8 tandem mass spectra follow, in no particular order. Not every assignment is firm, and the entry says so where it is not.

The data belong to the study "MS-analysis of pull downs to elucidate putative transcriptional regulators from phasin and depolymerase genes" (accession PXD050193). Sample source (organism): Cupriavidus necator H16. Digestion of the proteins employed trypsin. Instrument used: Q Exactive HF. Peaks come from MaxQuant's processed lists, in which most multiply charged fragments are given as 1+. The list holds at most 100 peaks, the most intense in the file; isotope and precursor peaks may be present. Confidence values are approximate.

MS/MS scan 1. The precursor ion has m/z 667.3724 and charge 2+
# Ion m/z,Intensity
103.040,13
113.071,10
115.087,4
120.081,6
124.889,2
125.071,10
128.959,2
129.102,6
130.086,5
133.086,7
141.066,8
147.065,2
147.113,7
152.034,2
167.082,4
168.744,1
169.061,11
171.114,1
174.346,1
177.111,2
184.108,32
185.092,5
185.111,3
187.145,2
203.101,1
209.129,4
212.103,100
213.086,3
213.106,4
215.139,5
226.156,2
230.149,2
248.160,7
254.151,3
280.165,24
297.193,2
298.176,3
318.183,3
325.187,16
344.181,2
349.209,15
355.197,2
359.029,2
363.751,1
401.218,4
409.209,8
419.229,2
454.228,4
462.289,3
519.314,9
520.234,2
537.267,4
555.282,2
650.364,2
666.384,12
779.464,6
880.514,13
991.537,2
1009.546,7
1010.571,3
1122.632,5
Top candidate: [+26.0157]-ANLETLFGLTTK (confidence 85%)
Peak annotations: 120.081 -> imm(F); 129.102 -> y1-H2O; 130.086 -> y1-NH3; 147.113 -> y1; 171.114 -> internal GL; 184.108 -> a2; 185.092 -> internal TT-H2O; 185.111 -> a2 isotope; 187.145 -> internal TL-CO; 203.101 -> internal TT; 212.103 -> b2; 213.106 -> b2 isotope; 215.139 -> internal TL; 230.149 -> y2-H2O; 248.160 -> y2; 297.193 -> a3; 318.183 -> internal LFG; 325.187 -> b3; 344.181 -> internal LET; 349.209 -> y3; 419.229 -> internal TLFG; 454.228 -> b4; 462.289 -> y4; 519.314 -> y5; 537.267 -> b5-H2O; 555.282 -> b5; 779.464 -> y7; 880.514 -> y8; 991.537 -> y9-H2O; 1009.546 -> y9; 1122.632 -> y10

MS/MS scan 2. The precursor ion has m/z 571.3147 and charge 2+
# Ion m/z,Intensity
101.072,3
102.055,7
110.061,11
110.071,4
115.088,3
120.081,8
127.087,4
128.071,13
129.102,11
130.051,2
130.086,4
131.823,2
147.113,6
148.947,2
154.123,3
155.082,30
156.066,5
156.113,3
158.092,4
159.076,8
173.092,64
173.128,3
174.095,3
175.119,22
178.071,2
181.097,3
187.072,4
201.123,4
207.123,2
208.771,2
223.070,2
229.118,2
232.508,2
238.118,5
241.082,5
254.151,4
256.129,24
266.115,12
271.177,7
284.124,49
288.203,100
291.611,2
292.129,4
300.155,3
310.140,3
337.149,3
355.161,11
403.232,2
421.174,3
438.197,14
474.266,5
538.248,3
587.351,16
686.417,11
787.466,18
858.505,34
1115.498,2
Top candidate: [+26.0157]-EQATVIADIR (confidence 85%)
Peak annotations: 101.072 -> imm(Q); 102.055 -> imm(E); 128.071 -> a1; 155.082 -> internal AT-H2O; 156.066 -> b1; 158.092 -> y1-NH3; 159.076 -> internal AD-CO; 173.092 -> internal AT; 173.128 -> internal TV-CO; 174.095 -> internal AT isotope; 175.119 -> y1; 187.072 -> internal AD; 201.123 -> internal TV; 229.118 -> internal DI; 256.129 -> a2; 266.115 -> b2-H2O; 271.177 -> y2-NH3; 284.124 -> b2; 288.203 -> y2; 300.155 -> internal IAD; 337.149 -> b3-H2O; 355.161 -> b3; 403.232 -> y3; 438.197 -> b4-H2O; 474.266 -> y4; 538.248 -> b5-NH3; 587.351 -> y5; 686.417 -> y6; 787.466 -> y7; 858.505 -> y8

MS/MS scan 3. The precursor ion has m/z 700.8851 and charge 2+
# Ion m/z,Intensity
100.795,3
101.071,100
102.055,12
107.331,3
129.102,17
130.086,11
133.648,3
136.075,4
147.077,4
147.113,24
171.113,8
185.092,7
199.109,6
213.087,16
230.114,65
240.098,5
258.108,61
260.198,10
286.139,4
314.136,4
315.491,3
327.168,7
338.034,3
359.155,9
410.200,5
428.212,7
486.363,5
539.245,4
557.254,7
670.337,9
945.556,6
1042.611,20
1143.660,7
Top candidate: [+57.0215]-AETPTQTEIIIK (confidence 65%) or AE[+57.0215]TPTQTEIIIK (confidence 5%)
Too few site-determining ions to place the modification firmly.
Peak annotations, taking the likeliest candidate: 101.071 -> a1; 102.055 -> imm(E); 129.102 -> y1-H2O; 130.086 -> y1-NH3; 147.113 -> y1; 171.113 -> internal TP-CO; 199.109 -> internal TP; 230.114 -> a2; 240.098 -> b2-H2O; 258.108 -> b2; 260.198 -> y2; 327.168 -> internal PTQ; 359.155 -> b3; 428.212 -> internal TPTQ; 486.363 -> y4; 539.245 -> b5-H2O; 557.254 -> b5; 670.337 -> internal PTQTEI; 945.556 -> y8; 1042.611 -> y9; 1143.660 -> y10

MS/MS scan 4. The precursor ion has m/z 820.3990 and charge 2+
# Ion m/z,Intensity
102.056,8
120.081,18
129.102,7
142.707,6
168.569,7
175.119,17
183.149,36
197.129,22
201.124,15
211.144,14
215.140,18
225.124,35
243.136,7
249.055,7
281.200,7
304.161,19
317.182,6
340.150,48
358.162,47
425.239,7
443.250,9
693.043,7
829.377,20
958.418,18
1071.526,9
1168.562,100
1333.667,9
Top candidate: ELDIPIEGPQQDER isolated at M+1 (confidence 90%)
Peak annotations: 102.056 -> a1; 175.119 -> y1; 183.149 -> internal IP-CO; 211.144 -> internal IP; 215.140 -> a2; 225.124 -> b2-H2O; 243.136 -> b2; 304.161 -> y2; 340.150 -> b3-H2O; 358.162 -> b3; 829.377 -> y7; 958.418 -> y8; 1071.526 -> y9; 1168.562 -> y10

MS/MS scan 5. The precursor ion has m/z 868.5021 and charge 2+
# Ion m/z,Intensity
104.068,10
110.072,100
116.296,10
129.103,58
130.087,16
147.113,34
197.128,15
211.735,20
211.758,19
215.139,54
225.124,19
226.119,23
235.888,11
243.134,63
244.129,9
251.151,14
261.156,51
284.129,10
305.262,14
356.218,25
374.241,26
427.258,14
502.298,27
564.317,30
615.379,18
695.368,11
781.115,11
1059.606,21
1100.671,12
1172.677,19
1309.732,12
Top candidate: [+42.0106]-TVLAHLETTIIGALNK (confidence 90%)
Peak annotations: 110.072 -> imm(H); 129.103 -> y1-H2O; 130.087 -> y1-NH3; 147.113 -> y1; 215.139 -> a2; 225.124 -> b2-H2O; 243.134 -> b2; 244.129 -> y2-NH3; 251.151 -> internal HL; 261.156 -> y2; 356.218 -> b3; 374.241 -> y3; 427.258 -> b4; 502.298 -> y5; 564.317 -> b5; 615.379 -> y6; 1059.606 -> y10; 1172.677 -> y11; 1309.732 -> y12

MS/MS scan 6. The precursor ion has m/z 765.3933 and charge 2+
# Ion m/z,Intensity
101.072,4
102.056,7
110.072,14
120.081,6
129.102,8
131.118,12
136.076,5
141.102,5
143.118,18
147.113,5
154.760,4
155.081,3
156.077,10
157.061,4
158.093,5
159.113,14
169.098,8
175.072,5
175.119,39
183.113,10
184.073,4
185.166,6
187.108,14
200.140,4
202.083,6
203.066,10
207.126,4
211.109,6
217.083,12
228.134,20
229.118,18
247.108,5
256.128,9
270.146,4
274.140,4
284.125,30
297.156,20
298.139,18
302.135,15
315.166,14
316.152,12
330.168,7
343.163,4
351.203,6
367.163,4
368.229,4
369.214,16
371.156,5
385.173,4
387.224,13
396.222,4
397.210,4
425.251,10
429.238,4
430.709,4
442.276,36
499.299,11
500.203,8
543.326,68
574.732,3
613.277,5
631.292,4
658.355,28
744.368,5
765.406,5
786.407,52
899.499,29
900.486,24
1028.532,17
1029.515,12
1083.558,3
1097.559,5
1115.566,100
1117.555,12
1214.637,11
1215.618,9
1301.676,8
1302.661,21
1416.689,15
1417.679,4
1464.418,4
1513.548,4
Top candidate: IN[+0.9840]SVSELQDTPAVR (confidence 55%)
Peak annotations: 101.072 -> imm(Q); 102.056 -> imm(E); 141.102 -> internal PA-CO; 158.093 -> y1-NH3; 159.113 -> internal SV-CO; 169.098 -> internal PA; 175.072 -> internal N[+0.9840]S-CO; 175.119 -> y1; 187.108 -> internal SV; 203.066 -> internal N[+0.9840]S; 211.109 -> b2-H2O; 217.083 -> internal SE; 229.118 -> b2; 256.128 -> internal SVS-H2O; 270.146 -> internal TPA; 274.140 -> internal SVS; 284.125 -> internal N[+0.9840]SV-H2O; 298.139 -> b3-H2O; 302.135 -> internal N[+0.9840]SV; 316.152 -> b3; 330.168 -> internal SEL; 369.214 -> internal TPAV; 385.173 -> internal DTPA; 397.210 -> b4-H2O; 425.251 -> y4-NH3; 442.276 -> y4; 543.326 -> y5; 613.277 -> b6-H2O; 631.292 -> b6; 658.355 -> y6; 744.368 -> b7; 786.407 -> y7; 899.499 -> y8; 1028.532 -> y9; 1097.559 -> y10-H2O; 1115.566 -> y10; 1214.637 -> y11; 1301.676 -> y12; 1416.689 -> y13

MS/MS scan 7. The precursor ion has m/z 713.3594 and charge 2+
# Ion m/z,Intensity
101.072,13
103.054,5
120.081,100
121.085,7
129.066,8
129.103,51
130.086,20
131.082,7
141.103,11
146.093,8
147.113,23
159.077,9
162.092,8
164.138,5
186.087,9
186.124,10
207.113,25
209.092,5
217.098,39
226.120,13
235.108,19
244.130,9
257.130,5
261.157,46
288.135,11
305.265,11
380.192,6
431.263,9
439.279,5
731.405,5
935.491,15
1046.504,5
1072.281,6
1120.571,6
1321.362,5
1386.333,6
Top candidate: FSAGQGFK[+57.0215]DAVNK (confidence 50%) or FSAGQGFKD[+57.0215]AVNK (confidence 25%)
Too few site-determining ions to place the modification firmly.
Peak annotations, taking the likeliest candidate: 101.072 -> imm(Q); 120.081 -> imm(F); 121.085 -> imm(F) isotope; 129.066 -> internal AG; 129.103 -> y1-H2O; 130.086 -> y1-NH3; 131.082 -> internal SA-CO; 147.113 -> y1; 159.077 -> internal SA; 186.087 -> internal GQ; 207.113 -> a2; 217.098 -> b2-H2O; 235.108 -> b2; 244.130 -> y2-NH3; 261.157 -> y2; 288.135 -> b3-H2O; 431.263 -> y4; 731.405 -> y6; 935.491 -> y8; 1120.571 -> y10

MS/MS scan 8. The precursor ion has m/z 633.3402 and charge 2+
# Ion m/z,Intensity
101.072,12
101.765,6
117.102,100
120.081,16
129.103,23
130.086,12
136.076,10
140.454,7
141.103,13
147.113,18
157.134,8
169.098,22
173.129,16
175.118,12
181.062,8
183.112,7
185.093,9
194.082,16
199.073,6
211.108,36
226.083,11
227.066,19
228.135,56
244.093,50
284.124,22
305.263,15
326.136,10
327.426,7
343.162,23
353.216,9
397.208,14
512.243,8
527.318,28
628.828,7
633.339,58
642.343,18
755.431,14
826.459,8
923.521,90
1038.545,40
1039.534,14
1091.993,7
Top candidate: VQDPAIDLN[-17.0265]GIK (confidence 70%)
Peak annotations: 101.072 -> imm(Q); 129.103 -> y1-H2O; 130.086 -> y1-NH3; 141.103 -> internal PA-CO; 147.113 -> y1; 169.098 -> internal PA; 211.108 -> b2-NH3; 228.135 -> b2; 244.093 -> internal QD; 284.124 -> internal DPA; 326.136 -> b3-NH3; 343.162 -> b3; 397.208 -> y4-NH3; 527.318 -> y5; 633.339 -> precursor(2+); 642.343 -> y6; 755.431 -> y7; 923.521 -> y9; 1038.545 -> y10